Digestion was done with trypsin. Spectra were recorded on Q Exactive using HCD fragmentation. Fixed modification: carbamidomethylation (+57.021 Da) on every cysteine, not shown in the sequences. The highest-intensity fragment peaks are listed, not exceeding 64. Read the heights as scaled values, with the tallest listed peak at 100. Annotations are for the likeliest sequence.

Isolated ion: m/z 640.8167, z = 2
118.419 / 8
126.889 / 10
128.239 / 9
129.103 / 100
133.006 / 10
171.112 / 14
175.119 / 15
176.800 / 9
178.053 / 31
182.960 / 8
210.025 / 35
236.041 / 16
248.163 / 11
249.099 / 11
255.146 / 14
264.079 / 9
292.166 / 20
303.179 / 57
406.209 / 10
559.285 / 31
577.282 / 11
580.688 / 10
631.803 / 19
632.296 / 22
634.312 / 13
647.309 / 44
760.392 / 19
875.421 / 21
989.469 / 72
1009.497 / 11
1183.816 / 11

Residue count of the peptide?
The peptide is 10 residues long.

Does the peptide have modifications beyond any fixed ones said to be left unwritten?
No modification to report.

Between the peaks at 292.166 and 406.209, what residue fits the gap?
The peaks are 114.043 apart, matching asparagine (N) with residue mass 114.043.

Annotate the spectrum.
  175.119 y1
  292.166 b2
  303.179 y2
  406.209 b3
  559.285 y9^2
  631.803 precursor-H2O^2
  632.296 precursor-NH3^2
  634.312 b5
  647.309 y5
  760.392 y6
  875.421 y7
  989.469 y8

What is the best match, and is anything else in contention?
YKNDITQDQR
Certainty: confident

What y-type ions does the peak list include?
y1, y2, y5, y6, y7, y8 and y9.